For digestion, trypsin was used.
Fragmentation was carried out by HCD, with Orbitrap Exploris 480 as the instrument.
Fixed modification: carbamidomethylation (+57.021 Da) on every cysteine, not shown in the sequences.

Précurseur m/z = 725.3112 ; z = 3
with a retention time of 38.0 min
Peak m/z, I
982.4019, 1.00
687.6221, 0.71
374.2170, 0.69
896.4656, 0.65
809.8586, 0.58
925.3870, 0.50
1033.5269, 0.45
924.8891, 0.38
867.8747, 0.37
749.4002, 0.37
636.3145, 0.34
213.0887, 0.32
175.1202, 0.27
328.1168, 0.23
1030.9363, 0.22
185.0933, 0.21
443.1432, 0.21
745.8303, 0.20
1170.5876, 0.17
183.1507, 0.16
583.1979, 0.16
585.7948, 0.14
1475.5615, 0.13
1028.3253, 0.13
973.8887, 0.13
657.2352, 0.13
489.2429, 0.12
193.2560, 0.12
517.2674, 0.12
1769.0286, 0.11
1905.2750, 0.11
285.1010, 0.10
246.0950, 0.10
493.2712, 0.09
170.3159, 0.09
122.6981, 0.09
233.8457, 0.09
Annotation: 982.40 y16++, 687.62 y17+++, 374.22 y3, 896.47 y7, 809.86 y13++, 925.39 y15++ M+1, 1033.53 y8, 924.89 y15++, 749.40 y6, 636.31 y5, 213.09 int. PD, 175.12 y1, 328.12 int. PDD, 1030.94 y17++, 185.09 int. PD-CO, 443.14 int. PDDD, 745.83 y11++, 1170.59 y9, 183.15 a2, 585.79 y9++, 973.89 y16-NH3++, 489.24 y4, 517.27 y8++
Possible sequences:
- LPDDDGACCHHFIFDAQR	very high, 99%
Modifications: only the fixed ones
Theoretical neutral mass: 2172.9106 Da
Precursor mass error: +0.6 ppm
Measured neutral mass: 2172.912 Da